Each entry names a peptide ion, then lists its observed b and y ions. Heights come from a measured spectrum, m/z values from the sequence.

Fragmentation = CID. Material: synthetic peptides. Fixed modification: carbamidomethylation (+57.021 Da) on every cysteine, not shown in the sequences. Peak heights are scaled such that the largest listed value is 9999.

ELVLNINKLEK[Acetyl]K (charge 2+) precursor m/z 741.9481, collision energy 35
1028.610 / 9999 "y8" | 571.351 / 7201 "y9^2" | 620.885 / 7001 "y10^2" | 801.483 / 6401 "y6" | 1141.694 / 6000 "y9" | 1166.678 / 5800 "b10" | 317.218 / 5000 "y2" | 914.567 / 4499 "y7" |
1336.783 / 2900 "b11" | 342.202 / 2500 "b3" | 559.345 / 2400 "y4" | 677.427 / 2300 "y11^2" | 1037.635 / 2099 "b9" | 243.134 / 1700 "b2" | 687.440 / 1700 "y5" | 682.413 / 1600 "b6" |
514.809 / 1400 "y8^2" | 1240.762 / 1200 "y10" | 446.261 / 1100 "y3" | 569.329 / 1100 "b5" | 668.895 / 600 "b11^2" | 924.551 / 600 "b8" | 455.286 / 400 "b4" | 457.787 / 300 "y7^2" |
796.456 / 300 "b7" | 1353.846 / 300 "y11" | 401.245 / 100 "y6^2"

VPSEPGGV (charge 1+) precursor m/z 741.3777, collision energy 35
329.182 / 9999 "y4" | 413.203 / 6699 "b4" | 642.309 / 3798 "y7" | 624.299 / 1400 "b7" | 567.277 / 1000 "b6" | 458.225 / 300 "y5" | 510.256 / 300 "b5" | 545.257 / 300 "y6" |
232.129 / 200 "y3" | 284.160 / 200 "b3"

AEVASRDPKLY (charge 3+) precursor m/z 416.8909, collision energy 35
524.793 / 9999 "y9^2" | 475.259 / 1600 "y8^2" | 201.087 / 1400 "b2" | 520.313 / 800 "y4" | 534.296 / 400 "b10^2" | 589.314 / 400 "y10^2" | 300.155 / 300 "b3" | 439.740 / 300 "y7^2" |
182.081 / 200 "y1" | 365.180 / 200 "b7^2" | 295.165 / 100 "y2" | 477.754 / 100 "b9^2"

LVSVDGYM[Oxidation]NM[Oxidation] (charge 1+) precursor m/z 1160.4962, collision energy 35
948.344 / 9999 "y8" | 762.243 / 4399 "y6" | 647.216 / 3300 "y5" | 427.132 / 2500 "y3" | 861.312 / 2400 "y7" | 995.450 / 2400 "b9" | 590.195 / 900 "y4" | 881.407 / 800 "b8" |
734.372 / 600 "b7" | 1047.412 / 300 "y9" | 514.287 / 200 "b5"

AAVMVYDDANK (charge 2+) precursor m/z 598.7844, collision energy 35
725.310 / 9999 "y6" | 824.378 / 7099 "y7" | 472.259 / 5800 "b5" | 955.419 / 4799 "y8" | 527.747 / 4099 "y9^2" | 373.190 / 3200 "b4" | 562.247 / 3200 "y5" | 563.266 / 2099 "y10^2" |
242.150 / 1700 "b3" | 635.322 / 1700 "b6" | 750.349 / 1000 "b7" | 936.413 / 800 "b9" | 1050.456 / 800 "b10" | 1054.487 / 800 "y9" | 447.220 / 700 "y4" | 478.213 / 700 "y8^2" |
261.156 / 500 "y2" | 332.193 / 300 "y3" | 412.693 / 200 "y7^2" | 865.376 / 200 "b8" | 363.159 / 100 "y6^2"

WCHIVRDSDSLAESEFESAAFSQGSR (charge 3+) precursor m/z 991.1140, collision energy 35
1146.005 / 9999 "b20^2" | 1219.540 / 7900 "b21^2" | 1031.452 / 6298 "b17^2" | 1110.487 / 6000 "b19^2" | 752.369 / 5097 "y7" | 967.457 / 5097 "b7" | 681.331 / 4699 "y6" | 893.397 / 4599 "b15^2" |
910.438 / 3798 "y9" | 1074.968 / 3401 "b18^2" | 534.263 / 3300 "y5" | 785.359 / 2800 "b13^2" | 1186.549 / 2800 "y11" | 1263.056 / 2600 "b22^2" | 1327.085 / 2600 "b23^2" | 1039.480 / 2400 "y10" |
823.406 / 2300 "y8" | 828.875 / 1600 "b14^2" | 959.427 / 1600 "y18^2" | 720.838 / 1200 "b12^2" | 1399.112 / 1000 "b25^2" | 1402.623 / 900 "y13" | 447.231 / 800 "y4" | 685.320 / 800 "b11^2" |
1188.041 / 800 "y22^2" | 1355.596 / 800 "b24^2" | 1313.112 / 700 "y24^2" | 1315.591 / 700 "y12" | 1169.516 / 600 "b9" | 319.172 / 500 "y3" | 1369.632 / 500 "b11" | 1138.507 / 400 "y21^2" |
1440.669 / 400 "b12" | 1531.666 / 400 "y14" | 585.261 / 300 "b9^2" | 852.430 / 300 "b6" | 1060.456 / 300 "y20^2" | 1569.711 / 300 "b13" | 1602.703 / 300 "y15" | 484.176 / 200 "b3" |
597.260 / 200 "b4" | 628.777 / 200 "b10^2" | 696.329 / 200 "b5" | 858.397 / 200 "y16^2" | 901.913 / 200 "y17^2" | 1244.583 / 200 "y23^2" | 1256.548 / 200 "b10" | 1785.786 / 200 "b15" |
1802.819 / 200 "y17" | 593.778 / 100 "y11^2"

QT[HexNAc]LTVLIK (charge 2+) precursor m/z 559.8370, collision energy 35
373.281 / 9999 "y3" | 686.481 / 6201 "y6" | 472.349 / 5097 "y4" | 573.397 / 4099 "y5" | 260.197 / 1800 "y2" | 433.193 / 1600 "b2" | 343.744 / 1500 "y6^2" | 546.277 / 900 "b3" |
972.561 / 800 "b7" | 990.608 / 800 "y7" | 859.477 / 600 "b6" | 287.202 / 300 "y5^2" | 495.808 / 300 "y7^2" | 647.325 / 300 "b4" | 746.393 / 300 "b5"

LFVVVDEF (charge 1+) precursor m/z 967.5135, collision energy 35
802.435 / 9999 "b7" | 558.365 / 2800 "b5" | 673.392 / 1999 "b6" | 459.297 / 1800 "b4" | 360.228 / 1000 "b3" | 707.361 / 1000 "y6" | 608.293 / 900 "y5" | 854.429 / 800 "y7" |
509.224 / 300 "y4"

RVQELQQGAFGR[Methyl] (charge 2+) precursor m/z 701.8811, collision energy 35
890.484 / 9999 "y8" | 1214.628 / 8100 "b11" | 513.278 / 7299 "b4" | 1010.538 / 6801 "b9" | 1157.606 / 3999 "b10" | 626.362 / 3601 "b5" | 882.479 / 3601 "b7" | 1246.654 / 3601 "y11" |
754.421 / 3200 "b6" | 1147.585 / 2900 "y10" | 777.400 / 2400 "y7" | 939.501 / 2400 "b8" | 470.254 / 2099 "b8^2" | 521.283 / 2099 "y5" | 1019.527 / 1999 "y9" | 649.342 / 1899 "y6" |
464.262 / 1500 "y4" | 505.773 / 1100 "b9^2" | 384.235 / 900 "b3" | 256.177 / 600 "b2" | 393.224 / 600 "y3" | 607.817 / 600 "b11^2" | 246.156 / 500 "y2" | 623.831 / 500 "y11^2" |
510.267 / 400 "y9^2" | 574.296 / 400 "y10^2" | 325.174 / 300 "y6^2" | 377.714 / 300 "b6^2" | 441.743 / 300 "b7^2" | 445.746 / 300 "y8^2" | 579.307 / 300 "b10^2"

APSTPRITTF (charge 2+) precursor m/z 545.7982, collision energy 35
510.280 / 9999 "y9^2" | 734.420 / 8998 "y6" | 922.499 / 5000 "y8" | 463.259 / 3401 "b9^2" | 824.462 / 2199 "b8" | 267.134 / 2099 "y2" | 368.182 / 1999 "y3" | 454.230 / 1600 "b5" |
357.177 / 1500 "b4" | 835.467 / 1500 "y7" | 925.510 / 1400 "b9" | 166.086 / 900 "y1" | 461.753 / 900 "y8^2" | 169.097 / 800 "b2" | 723.415 / 700 "b7" | 412.735 / 600 "b8^2" |
256.129 / 400 "b3" | 418.237 / 200 "y7^2" | 610.331 / 200 "b6" | 637.367 / 200 "y5" | 362.211 / 100 "b7^2" | 481.266 / 100 "y4"

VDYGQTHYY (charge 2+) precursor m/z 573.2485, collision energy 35
931.394 / 9999 "y7" | 482.203 / 9076 "y3" | 466.201 / 6708 "y7^2" | 768.331 / 6186 "y6" | 215.103 / 2895 "b2" | 583.251 / 2500 "y4" | 964.416 / 2500 "b8" | 345.145 / 2236 "y2" |
182.081 / 1578 "y1" | 401.180 / 1578 "b7^2" | 1046.421 / 1448 "y8" | 378.166 / 1316 "b3" | 801.353 / 1316 "b7" | 523.714 / 1184 "y8^2" | 711.310 / 1184 "y5" | 435.187 / 789 "b4" |
664.294 / 526 "b6" | 292.129 / 395 "y4^2" | 384.669 / 395 "y6^2" | 356.158 / 263 "y5^2"

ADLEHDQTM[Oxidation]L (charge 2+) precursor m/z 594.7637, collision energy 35
529.216 / 9999 "b9^2" | 501.732 / 3999 "y8^2" | 910.390 / 3601 "b8" | 809.342 / 2600 "b7" | 279.137 / 1700 "y2" | 380.185 / 1400 "y3" | 1057.426 / 1000 "b9" | 566.257 / 800 "b5" |
760.329 / 500 "y6" | 455.699 / 400 "b8^2" | 681.284 / 400 "b6" | 889.372 / 400 "y7" | 508.244 / 300 "y4" | 623.271 / 300 "y5" | 380.668 / 200 "y6^2" | 429.198 / 200 "b4" |
559.245 / 200 "y9^2" | 1002.456 / 200 "y8" | 300.155 / 100 "b3" | 445.190 / 100 "y7^2"

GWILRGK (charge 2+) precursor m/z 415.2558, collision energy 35
586.404 / 9999 "y5" | 244.108 / 7201 "b2" | 473.319 / 6801 "y4" | 293.705 / 1300 "y5^2" | 360.235 / 1300 "y3" | 357.192 / 1100 "b3" | 386.745 / 800 "y6^2" | 626.377 / 600 "b5" |
204.134 / 300 "y2" | 683.399 / 300 "b6" | 342.203 / 100 "b6^2"

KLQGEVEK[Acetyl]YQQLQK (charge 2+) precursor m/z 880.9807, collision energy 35
816.933 / 9999 "y13^2" | 977.541 / 7900 "y7" | 1106.584 / 7001 "y8" | 807.436 / 6498 "y6" | 1117.589 / 6298 "b9" | 1391.717 / 5898 "y11" | 1205.652 / 5600 "y9" | 1245.647 / 5297 "b10" |
954.525 / 4499 "b8" | 1486.790 / 4299 "b12" | 644.373 / 4099 "y5" | 784.420 / 3798 "b7" | 655.377 / 3100 "b6" | 1373.706 / 3100 "b11" | 687.357 / 2500 "b11^2" | 760.391 / 2099 "y12^2" |
743.899 / 1899 "b12^2" | 370.245 / 1700 "b3" | 388.255 / 1700 "y3" | 516.314 / 1700 "y4" | 556.309 / 1700 "b5" | 1334.695 / 1600 "y10" | 696.362 / 1300 "y11^2" | 1614.849 / 1100 "b13" |
1519.775 / 1000 "y12" | 275.171 / 900 "y2" | 1632.859 / 800 "y13" | 623.327 / 700 "b10^2" | 392.714 / 500 "b7^2" | 427.266 / 400 "b4" | 667.851 / 400 "y10^2" | 603.330 / 300 "y9^2"